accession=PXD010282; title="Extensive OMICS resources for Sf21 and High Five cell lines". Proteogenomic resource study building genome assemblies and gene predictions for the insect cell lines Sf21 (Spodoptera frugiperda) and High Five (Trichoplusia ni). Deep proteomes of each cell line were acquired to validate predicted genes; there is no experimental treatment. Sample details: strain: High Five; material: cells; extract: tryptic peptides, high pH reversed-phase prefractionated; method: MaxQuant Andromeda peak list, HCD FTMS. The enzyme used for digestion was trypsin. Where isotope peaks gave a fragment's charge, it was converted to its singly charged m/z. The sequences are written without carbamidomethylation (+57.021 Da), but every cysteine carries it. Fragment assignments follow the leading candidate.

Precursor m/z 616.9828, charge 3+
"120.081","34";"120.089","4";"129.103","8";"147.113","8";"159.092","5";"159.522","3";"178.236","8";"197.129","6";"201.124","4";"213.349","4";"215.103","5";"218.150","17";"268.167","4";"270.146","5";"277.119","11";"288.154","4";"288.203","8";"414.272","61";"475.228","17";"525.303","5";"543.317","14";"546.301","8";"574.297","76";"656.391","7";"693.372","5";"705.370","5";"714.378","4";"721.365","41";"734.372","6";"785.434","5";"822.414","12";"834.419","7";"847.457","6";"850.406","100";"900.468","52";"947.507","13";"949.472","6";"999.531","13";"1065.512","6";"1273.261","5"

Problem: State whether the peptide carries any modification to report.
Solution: Nope.

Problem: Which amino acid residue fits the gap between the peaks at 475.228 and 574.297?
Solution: The peaks are 99.069 apart, matching valine (V) with residue mass 99.068.

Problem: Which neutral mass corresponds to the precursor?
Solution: The value is 1847.927 Da, the product of (m/z − 1.00728) and 3.

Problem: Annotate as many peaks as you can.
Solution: y1 (147.113), y2 (218.150), y4 (414.272), y5 (543.317), y6 (656.391), y7 (785.434), y8 (900.468), y9 (999.531), b5 (475.228), b6 (574.297), b7 (721.365), b8 (850.406), b9 (949.472), y1-H2O (129.103), y2-NH3 (201.124), y5-H2O (525.303), a6 (546.301), a7 (693.372), a8 (822.414), internal-PV (197.129), internal-VD (215.103), internal-PVA (268.167), internal-FE (277.119), imm F (120.081)

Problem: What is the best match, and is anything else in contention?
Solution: RSSSGVFEVDELEPVAK
Chance of being right: 99%

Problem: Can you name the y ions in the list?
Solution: y1, y2, y4, y5, y6, y7, y8 and y9.

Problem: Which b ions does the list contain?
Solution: b5, b6, b7, b8 and b9.

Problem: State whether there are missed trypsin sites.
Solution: 1 missed: after R1.